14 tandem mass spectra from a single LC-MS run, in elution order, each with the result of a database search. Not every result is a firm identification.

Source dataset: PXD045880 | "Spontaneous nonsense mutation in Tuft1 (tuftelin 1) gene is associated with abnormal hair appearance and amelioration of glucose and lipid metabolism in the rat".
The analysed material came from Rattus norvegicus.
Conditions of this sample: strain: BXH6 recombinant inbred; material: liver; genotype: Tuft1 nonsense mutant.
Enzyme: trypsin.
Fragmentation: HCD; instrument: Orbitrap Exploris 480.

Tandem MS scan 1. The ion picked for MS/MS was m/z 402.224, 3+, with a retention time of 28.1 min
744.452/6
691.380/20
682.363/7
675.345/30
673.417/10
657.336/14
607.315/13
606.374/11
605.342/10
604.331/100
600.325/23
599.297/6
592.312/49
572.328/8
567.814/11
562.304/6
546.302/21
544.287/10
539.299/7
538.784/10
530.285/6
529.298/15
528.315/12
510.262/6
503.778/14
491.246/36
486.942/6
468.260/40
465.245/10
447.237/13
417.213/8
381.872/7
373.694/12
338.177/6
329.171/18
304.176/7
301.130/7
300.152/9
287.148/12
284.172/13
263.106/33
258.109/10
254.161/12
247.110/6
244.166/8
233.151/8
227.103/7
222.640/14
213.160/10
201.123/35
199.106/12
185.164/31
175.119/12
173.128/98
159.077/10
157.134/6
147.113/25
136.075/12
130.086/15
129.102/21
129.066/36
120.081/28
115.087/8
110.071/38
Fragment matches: 110.07: immonium H | 115.09: a2 | 129.10: y1-18 | 130.09: y1-17 | 147.11: y1 | 300.15: y4^2 | 599.30: y4 | 606.37: b6
Call: AARPPLHWEK (prob. 0.45)

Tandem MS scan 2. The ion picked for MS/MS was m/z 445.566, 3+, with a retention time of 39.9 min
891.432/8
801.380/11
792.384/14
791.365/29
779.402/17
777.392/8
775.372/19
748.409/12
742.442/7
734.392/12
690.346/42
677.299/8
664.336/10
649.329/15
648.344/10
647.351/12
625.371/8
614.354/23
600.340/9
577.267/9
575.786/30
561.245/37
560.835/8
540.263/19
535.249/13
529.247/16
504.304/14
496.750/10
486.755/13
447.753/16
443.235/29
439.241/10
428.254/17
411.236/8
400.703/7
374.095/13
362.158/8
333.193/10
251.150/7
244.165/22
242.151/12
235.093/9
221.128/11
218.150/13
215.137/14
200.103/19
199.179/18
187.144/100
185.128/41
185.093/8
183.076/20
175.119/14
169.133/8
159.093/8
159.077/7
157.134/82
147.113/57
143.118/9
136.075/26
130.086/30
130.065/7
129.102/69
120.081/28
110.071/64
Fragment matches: 129.10: y1-18 | 130.09: y1-17 | 147.11: y1 | 157.13: a2 | 185.13: b2 | 496.75: y8^2 | 540.26: y9^2 | 575.79: y10^2 | 614.35: y5 | 742.44: y6 | 891.43: y7
Call: ALASTC[+45.9877]KPELQK (prob. 0.99)
Formula: C56H99N15O18S2
Cleavages seen: 7 of 11
From protein: Protein Niban 1 (Niban1, Q9ESN0)

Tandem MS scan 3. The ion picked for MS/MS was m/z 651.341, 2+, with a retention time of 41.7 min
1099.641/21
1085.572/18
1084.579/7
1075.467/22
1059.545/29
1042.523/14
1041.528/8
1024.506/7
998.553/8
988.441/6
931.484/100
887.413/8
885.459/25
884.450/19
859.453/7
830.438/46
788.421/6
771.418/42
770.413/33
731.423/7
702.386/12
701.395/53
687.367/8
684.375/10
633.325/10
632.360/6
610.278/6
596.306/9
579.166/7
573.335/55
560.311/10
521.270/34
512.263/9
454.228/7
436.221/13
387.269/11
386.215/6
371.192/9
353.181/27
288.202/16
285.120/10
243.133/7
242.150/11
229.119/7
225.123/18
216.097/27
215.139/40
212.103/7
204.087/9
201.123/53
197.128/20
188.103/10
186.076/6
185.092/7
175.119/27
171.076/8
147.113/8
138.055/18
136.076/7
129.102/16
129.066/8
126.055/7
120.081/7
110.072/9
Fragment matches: 175.12: y1 | 201.12: internal EV-28 | 215.14: a2 | 225.12: b2-18 | 229.12: internal EV | 242.15: internal LQ | 243.13: b2 | 288.20: y2 | 353.18: b3-18 | 371.19: b3 | 387.27: y3 | 454.23: b4-18 | 521.27: y9-18^2 | 573.34: y5 | 684.38: y6-17 | 701.40: y6 | 830.44: y7 | 931.48: y8 | 1041.53: y9-18 | 1042.52: y9-17 | 1059.55: y9
Call: ELQTEQGEVLR (prob. 0.99)
Formula: C54H92N16O21
Cleavages seen: 8 of 10
From protein: Ring finger protein 213 (Rnf213, A0A8I6AKP6)

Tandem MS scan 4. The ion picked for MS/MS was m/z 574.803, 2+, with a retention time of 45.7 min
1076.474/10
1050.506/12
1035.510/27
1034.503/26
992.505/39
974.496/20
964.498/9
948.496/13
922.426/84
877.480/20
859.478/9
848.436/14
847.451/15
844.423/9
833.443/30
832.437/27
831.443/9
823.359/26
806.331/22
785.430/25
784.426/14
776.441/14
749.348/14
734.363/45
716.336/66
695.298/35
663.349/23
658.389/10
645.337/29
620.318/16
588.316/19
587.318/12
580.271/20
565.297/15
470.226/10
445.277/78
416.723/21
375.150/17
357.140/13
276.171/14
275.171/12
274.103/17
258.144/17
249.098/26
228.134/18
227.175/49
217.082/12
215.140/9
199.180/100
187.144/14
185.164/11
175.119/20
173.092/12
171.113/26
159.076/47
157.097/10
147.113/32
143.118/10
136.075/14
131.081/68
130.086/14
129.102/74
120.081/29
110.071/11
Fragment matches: 120.08: immonium F | 129.10: y1-18 | 130.09: y1-17 | 147.11: y1 | 199.18: a2 | 227.18: b2 | 276.17: y2-18 | 580.27: y5 | 695.30: y6 | 806.33: y7-17 | 823.36: y7 | 922.43: y8 | 1035.51: y9
Call: IIVQDGDNFK (prob. 0.99)
Formula: C51H81N13O17
Cleavages seen: 6 of 9
From protein: Retinol-binding protein 2 (Rbp2, P06768)

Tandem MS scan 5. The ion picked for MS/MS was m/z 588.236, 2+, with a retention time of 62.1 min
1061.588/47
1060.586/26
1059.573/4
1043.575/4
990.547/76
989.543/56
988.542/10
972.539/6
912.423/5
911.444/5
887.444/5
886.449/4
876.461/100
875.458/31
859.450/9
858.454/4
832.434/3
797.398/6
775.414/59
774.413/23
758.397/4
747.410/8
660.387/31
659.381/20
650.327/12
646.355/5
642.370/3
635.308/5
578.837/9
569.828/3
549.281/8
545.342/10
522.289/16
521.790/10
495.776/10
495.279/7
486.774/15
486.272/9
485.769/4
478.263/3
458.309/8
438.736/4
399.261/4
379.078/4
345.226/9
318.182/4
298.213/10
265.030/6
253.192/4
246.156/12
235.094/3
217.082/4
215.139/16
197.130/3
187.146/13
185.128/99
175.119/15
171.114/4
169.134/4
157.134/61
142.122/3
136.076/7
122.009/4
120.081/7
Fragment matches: 120.08: immonium F | 122.01: a1 | 175.12: y1 | 265.03: b2 | 379.08: b3 | 549.28: y4 | 650.33: y5 | 797.40: y6 | 911.44: y7
Call: C[+45.9877]DNFTTSWR (prob. 0.90)
Formula: C49H70N14O16S2
Cleavages seen: 5 of 8
From protein: Plectin (Plec, P30427)
Apparently also in the isolation window: IALTDNSLVAR [z=2] - 185.13: b2 | 246.16: y2 | 298.21: b3 | 345.23: y3 | 399.26: b4 | 458.31: y4 | 545.34: y5 | 774.41: y7 | 875.46: y8 | 988.54: y9

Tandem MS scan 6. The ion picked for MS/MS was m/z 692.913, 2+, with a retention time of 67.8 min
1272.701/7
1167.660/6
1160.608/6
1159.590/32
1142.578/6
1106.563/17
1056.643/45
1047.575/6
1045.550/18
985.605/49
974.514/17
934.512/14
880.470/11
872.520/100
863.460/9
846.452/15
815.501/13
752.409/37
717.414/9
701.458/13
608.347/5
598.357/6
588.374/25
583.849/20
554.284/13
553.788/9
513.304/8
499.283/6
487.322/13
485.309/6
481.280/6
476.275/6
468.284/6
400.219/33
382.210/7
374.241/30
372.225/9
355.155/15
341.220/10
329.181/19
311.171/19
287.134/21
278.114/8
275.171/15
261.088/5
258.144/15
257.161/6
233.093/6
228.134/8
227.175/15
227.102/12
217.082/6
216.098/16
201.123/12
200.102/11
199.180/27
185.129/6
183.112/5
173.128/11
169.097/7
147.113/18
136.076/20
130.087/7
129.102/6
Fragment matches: 129.10: y1-18 | 130.09: y1-17 | 147.11: y1 | 173.13: a2 | 183.11: b2-18 | 185.13: internal AL | 200.10: internal QA | 201.12: b2 | 216.10: internal SQ | 228.13: internal NI | 257.16: y2-18 | 258.14: y2-17 | 275.17: y2 | 287.13: internal SQA | 311.17: b3-18 | 329.18: b3 | 372.23: a4 | 374.24: y3 | 382.21: b4-18 | 400.22: b4 | 485.31: a5 | 487.32: y4 | 513.30: b5 | 583.85: y11-18^2 | 588.37: y5 | 701.46: y6 | 815.50: y7 | 872.52: y8 | 985.61: y9 | 1056.64: y10 | 1167.66: y11-17
Call: LSQALGNITIVQK (prob. 0.99)
Formula: C61H109N17O19
Cleavages seen: 11 of 12
Apparently also in the isolation window: ILNAQELQSEIK [z=2] - 227.18: b2 | 341.22: b3 | 476.28: y4 | 717.41: y6 | 846.45: y7 | 974.51: y8 | 1045.55: y9 | 1159.59: y10

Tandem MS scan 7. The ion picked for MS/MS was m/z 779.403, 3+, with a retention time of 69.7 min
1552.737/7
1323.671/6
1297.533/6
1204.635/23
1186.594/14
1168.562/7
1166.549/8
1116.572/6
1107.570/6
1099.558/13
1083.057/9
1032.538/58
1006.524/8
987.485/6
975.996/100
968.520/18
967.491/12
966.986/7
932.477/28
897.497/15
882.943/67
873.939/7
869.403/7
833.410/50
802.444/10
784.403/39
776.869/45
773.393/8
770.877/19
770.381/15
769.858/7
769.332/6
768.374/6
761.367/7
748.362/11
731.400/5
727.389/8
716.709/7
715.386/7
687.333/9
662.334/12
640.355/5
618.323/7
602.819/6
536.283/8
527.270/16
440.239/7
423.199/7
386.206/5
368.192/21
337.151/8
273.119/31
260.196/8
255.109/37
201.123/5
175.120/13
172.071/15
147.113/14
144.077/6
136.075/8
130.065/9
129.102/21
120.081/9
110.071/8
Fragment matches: 110.07: immonium H | 144.08: a2 | 172.07: b2 | 175.12: y1 | 201.12: internal IS | 255.11: b3-18 | 273.12: b3 | 368.19: b4-18 | 386.21: b4 | 440.24: y4 | 527.27: y5 | 640.36: y6 | 662.33: y13^2 | 727.39: y7 | 748.36: y15^2 | 768.37: b16-17^2 | 773.39: p-18^3 | 776.87: y16^2 | 784.40: y8 | 833.41: y17^2 | 873.94: y18-18^2 | 882.94: y18^2 | 897.50: y9 | 932.48: y19^2 | 966.99: y20-18^2 | 967.49: y20-17^2 | 968.52: y10 | 976.00: y20^2 | 1032.54: y21^2 | 1083.06: y22^2 | 1099.56: y11 | 1186.59: y12 | 1323.67: y13 | 1552.74: y16
Call: NGTISVVLGGDHSMAIGSISGHAR (prob. 0.99)
Formula: C97H162N32O33S
Cleavages seen: 19 of 23
From protein: Arginase-1 (Arg1, P07824)

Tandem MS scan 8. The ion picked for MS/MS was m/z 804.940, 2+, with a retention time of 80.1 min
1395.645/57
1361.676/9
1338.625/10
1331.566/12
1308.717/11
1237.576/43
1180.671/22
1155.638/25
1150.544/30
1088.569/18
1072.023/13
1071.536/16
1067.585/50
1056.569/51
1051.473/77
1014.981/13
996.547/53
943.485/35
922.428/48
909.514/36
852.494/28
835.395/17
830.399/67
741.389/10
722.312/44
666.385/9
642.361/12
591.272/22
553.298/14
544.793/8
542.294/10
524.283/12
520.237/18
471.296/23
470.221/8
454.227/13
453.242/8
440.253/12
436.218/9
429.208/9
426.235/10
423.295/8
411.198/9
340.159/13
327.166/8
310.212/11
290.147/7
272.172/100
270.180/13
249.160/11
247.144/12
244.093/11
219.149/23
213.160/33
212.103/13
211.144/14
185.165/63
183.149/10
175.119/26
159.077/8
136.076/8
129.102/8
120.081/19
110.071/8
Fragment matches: 175.12: y1 | 244.09: b2 | 426.24: a4 | 436.22: b4-18 | 454.23: b4 | 553.30: b5 | 666.39: b6 | 830.40: y7 | 943.49: y8 | 1056.57: y9 | 1155.64: y10
Call: ENPLVILPAQETER (prob. 0.90)
Formula: C70H117N19O24
Cleavages seen: 6 of 13
From protein: Chaperone Ric-8A (Ric8a, Q80ZG1)

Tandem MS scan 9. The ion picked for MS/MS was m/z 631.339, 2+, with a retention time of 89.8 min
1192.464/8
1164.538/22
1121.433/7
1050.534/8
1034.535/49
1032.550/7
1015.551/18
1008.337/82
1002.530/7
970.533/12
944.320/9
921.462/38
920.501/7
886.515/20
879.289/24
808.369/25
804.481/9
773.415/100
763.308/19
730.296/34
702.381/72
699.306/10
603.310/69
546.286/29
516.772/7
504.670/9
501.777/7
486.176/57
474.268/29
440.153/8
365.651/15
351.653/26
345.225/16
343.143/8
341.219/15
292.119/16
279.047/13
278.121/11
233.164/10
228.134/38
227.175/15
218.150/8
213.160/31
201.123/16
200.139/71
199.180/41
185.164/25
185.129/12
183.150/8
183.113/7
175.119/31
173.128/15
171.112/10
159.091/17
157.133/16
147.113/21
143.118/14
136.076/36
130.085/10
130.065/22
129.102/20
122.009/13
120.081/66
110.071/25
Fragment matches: 129.10: y1-18 | 130.09: y1-17 | 147.11: y1 | 200.14: a2 | 228.13: b2 | 341.22: b3 | 546.29: y6 | 808.37: y8 | 921.46: y9 | 1034.54: y10
Call: NIIIC[+45.9877]LPTGSGK (prob. 0.99)
Formula: C54H96N14O16S2
Cleavages seen: 5 of 11
From protein: Interferon-induced helicase C domain-containing protein 1 (Ifih1, A6HLW0)

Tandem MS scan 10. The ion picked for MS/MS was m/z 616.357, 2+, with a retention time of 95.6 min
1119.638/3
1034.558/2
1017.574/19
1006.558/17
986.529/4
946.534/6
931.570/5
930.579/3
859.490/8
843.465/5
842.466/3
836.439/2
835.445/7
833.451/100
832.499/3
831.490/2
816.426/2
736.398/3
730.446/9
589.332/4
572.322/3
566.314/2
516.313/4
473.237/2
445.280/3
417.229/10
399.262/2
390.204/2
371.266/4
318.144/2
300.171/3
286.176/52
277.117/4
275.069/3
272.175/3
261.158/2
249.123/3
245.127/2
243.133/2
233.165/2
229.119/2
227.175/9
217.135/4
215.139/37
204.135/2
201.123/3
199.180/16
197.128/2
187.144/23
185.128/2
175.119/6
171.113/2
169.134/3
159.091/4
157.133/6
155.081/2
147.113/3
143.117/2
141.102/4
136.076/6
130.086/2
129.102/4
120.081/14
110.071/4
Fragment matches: 120.08: immonium F | 157.13: internal LA-28 | 175.12: y1 | 185.13: internal LA | 187.14: a2 | 197.13: b2-18 | 201.12: internal VE-28 | 215.14: b2 | 229.12: internal VE | 245.13: y2-17 | 286.18: b3 | 371.27: a4 | 399.26: b4 | 417.23: y7^2 | 473.24: y4-17 | 589.33: y5 | 736.40: y6 | 816.43: y7-17 | 833.45: y7 | 946.53: y8 | 1017.57: y9
Call: TLAIPFVEVSR (prob. 0.99)
Formula: C57H94N14O16
Cleavages seen: 6 of 10
Apparently also in the isolation window: ILFEITAGALGK [z=2] - 147.11: y1 | 204.14: y2 | 227.18: b2 | 516.31: y6 | 730.45: y8 | 859.49: y9 | 1006.56: y10 | 1119.64: y11

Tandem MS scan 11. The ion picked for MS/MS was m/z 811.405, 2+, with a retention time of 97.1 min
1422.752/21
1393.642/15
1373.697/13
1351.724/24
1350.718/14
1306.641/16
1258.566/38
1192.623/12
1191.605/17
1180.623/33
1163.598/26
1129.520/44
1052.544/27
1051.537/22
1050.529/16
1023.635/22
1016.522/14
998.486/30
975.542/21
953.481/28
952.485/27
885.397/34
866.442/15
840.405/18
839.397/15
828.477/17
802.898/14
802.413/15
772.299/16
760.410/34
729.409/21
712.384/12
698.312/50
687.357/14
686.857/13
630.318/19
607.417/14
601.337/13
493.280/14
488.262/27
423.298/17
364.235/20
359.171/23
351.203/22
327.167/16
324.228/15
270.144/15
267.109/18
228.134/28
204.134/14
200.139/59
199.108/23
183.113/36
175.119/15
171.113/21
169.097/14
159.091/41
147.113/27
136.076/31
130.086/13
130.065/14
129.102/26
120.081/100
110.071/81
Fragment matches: 110.07: immonium H | 136.08: immonium Y | 175.12: y1 | 364.24: b3 | 493.28: b4 | 698.31: y11^2 | 885.40: y7 | 998.49: y8 | 1129.52: y9 | 1258.57: y10
Call: LLHEMILVC[+45.9877]DAYR (prob. 0.99)
Formula: C71H116N18O19S3
Cleavages seen: 6 of 12
From protein: Coatomer subunit beta (Copb1, P23514)

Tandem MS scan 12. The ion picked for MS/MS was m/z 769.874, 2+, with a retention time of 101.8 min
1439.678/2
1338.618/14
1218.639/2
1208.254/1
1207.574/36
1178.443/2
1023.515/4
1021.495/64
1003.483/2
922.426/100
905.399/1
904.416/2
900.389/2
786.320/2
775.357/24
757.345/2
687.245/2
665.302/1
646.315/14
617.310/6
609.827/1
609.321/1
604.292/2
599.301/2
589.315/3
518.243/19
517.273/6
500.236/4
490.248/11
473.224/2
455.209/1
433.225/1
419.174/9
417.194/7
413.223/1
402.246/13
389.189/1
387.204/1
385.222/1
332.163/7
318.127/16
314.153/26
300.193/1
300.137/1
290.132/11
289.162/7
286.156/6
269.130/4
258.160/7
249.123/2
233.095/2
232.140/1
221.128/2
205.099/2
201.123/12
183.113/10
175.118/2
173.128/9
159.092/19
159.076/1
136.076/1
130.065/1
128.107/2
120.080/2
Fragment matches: 120.08: immonium F | 159.09: immonium W | 173.13: a2 | 175.12: y1 | 183.11: b2-18 | 201.12: b2 | 205.10: internal TM-28 | 232.14: y2 | 233.10: internal TM | 258.16: internal WV-28 | 286.16: internal WV | 289.16: y3 | 290.13: internal MW-28 | 314.15: b3-18 | 318.13: internal MW | 332.16: b3 | 385.22: y4-17 | 402.25: y4 | 417.19: internal MWV | 419.17: internal TMW | 433.23: internal WVF | 490.25: a4 | 500.24: b4-18 | 517.27: y5 | 518.24: b4 | 589.32: a5 | 599.30: b5-18 | 604.29: y10^2 | 617.31: b5 | 646.32: y6 | 757.35: y7-18 | 775.36: y7 | 904.42: y8-18 | 905.40: y8-17 | 922.43: y8 | 1003.48: y9-18 | 1021.50: y9 | 1207.57: y10 | 1338.62: y11
Call: VTMWVFEEDIGGR (prob. 0.99)
Formula: C69H103N17O21S
Cleavages seen: 11 of 12
From protein: Glycerol-3-phosphate dehydrogenase [NAD(+)], cytoplasmic (Gpd1, O35077)

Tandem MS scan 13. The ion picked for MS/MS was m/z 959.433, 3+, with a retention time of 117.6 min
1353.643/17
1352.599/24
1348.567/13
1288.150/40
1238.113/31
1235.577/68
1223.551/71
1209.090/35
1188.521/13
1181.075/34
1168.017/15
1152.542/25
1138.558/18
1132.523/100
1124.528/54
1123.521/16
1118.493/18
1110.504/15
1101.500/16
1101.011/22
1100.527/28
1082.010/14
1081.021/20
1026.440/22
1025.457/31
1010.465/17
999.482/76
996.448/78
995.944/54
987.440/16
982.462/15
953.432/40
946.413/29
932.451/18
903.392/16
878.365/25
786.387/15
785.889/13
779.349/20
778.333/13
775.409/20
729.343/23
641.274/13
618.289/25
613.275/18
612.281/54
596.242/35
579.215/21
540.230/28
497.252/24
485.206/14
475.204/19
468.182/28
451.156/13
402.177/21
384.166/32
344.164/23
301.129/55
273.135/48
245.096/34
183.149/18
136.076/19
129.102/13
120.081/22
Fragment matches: 120.08: immonium F | 129.10: y1-18 | 136.08: immonium Y | 468.18: b5-17 | 485.21: b5 | 540.23: y4 | 596.24: b6-17 | 613.28: b6 | 641.27: y5 | 778.33: y6 | 779.35: y12-18^2 | 903.39: y14^2 | 953.43: p-18^3 | 1010.47: y16^2 | 1118.49: b19^2 | 1123.52: y18-18^2 | 1132.52: y18^2 | 1348.57: y10
Call: QAGNNQPFTLDDVQYM[+15.9949]IFHTPFC[+45.9877]K (prob. 0.90)
Formula: C128H186N32O38S3
Cleavages seen: 8 of 23
From protein: Hydroxymethylglutaryl-CoA synthase, mitochondrial (Hmgcs2, P22791)

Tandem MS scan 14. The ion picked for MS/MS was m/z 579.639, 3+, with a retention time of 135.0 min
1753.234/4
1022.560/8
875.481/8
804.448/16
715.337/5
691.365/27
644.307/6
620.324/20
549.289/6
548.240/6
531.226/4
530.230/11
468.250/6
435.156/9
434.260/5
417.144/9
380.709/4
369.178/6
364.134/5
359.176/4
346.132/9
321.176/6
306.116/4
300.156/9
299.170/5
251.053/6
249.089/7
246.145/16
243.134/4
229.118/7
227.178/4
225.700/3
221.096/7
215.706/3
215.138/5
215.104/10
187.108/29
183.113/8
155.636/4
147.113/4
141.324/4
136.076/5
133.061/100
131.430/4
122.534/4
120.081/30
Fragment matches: 120.08: immonium F | 147.11: y1 | 187.11: a2 | 215.10: b2 | 299.17: internal LNA | 300.16: internal ADI | 321.18: y3 | 359.18: internal MLN | 434.26: y4 | 549.29: y5 | 620.32: y6 | 644.31: b6 | 691.37: y7 | 715.34: b7 | 804.45: y8 | 875.48: y9 | 1022.56: y10
Call: DVMLNAAFALAADISSK (prob. 0.99)
Formula: C76H125N19O25S
Cleavages seen: 11 of 16
From protein: Delta(3,5)-Delta(2,4)-dienoyl-CoA isomerase, mitochondrial (Ech1, Q62651)